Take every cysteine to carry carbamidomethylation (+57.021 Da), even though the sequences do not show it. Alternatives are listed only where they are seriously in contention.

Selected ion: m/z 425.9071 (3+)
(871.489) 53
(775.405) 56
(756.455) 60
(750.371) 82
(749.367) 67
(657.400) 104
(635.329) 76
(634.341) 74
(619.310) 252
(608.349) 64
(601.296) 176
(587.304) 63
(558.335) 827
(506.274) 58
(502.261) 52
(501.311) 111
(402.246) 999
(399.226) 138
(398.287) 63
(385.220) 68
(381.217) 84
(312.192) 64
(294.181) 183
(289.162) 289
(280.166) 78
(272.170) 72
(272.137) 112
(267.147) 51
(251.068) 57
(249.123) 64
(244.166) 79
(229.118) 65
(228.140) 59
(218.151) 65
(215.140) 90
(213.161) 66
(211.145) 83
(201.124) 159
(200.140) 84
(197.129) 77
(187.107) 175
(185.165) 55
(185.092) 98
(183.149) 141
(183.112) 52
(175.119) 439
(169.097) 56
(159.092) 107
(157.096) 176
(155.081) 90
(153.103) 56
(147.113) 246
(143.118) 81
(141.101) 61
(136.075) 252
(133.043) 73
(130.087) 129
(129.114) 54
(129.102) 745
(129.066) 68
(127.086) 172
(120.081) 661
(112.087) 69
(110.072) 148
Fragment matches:
* 402.25 = y3
* 558.34 = y5
* 175.12 = y1
* 289.16 = y2
* 619.31 = b6
* 136.08 = Imm-Y
* 294.18 = int PLT-H2O
* 601.30 = b6-H2O
* 157.10 = a2
* 183.15 = int PL-CO
* 399.23 = b4
* 272.14 = y2-NH3
* 501.31 = y4
* 657.40 = y6
* 185.09 = b2
* 215.14 = int LT
* 381.22 = b4-H2O
* 211.15 = int PL
* 280.17 = b3-H2O
* 197.13 = int LT-H2O
* 112.09 = Imm-R-NH3
* 385.22 = y3-NH3
* 213.16 = int VL
* 312.19 = int PLT
* 775.41 = b8
* 185.17 = int VL-CO
* 129.11 = Imm-R
ID: SPLTYGVGVLNR, 0.99
Mods: none; Molecular formula: C57H94N16O17; Theoretical neutral mass: 1274.6983 Da; Explained intensity: 54%; Stretches of unproven order: S1-P2, L3-T4, Y5-G6

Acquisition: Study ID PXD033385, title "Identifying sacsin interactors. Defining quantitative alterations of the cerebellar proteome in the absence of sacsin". Species listed for the study: Homo sapiens and Mus musculus. Sample details: strain: C57BL/6; material: cerebellum; genotype: Sacs knockout; extract: whole tissue lysate (8 M urea); method: Orbitrap Exploris 480. Proteolysis: trypsin. The experiment used HCD for fragmentation.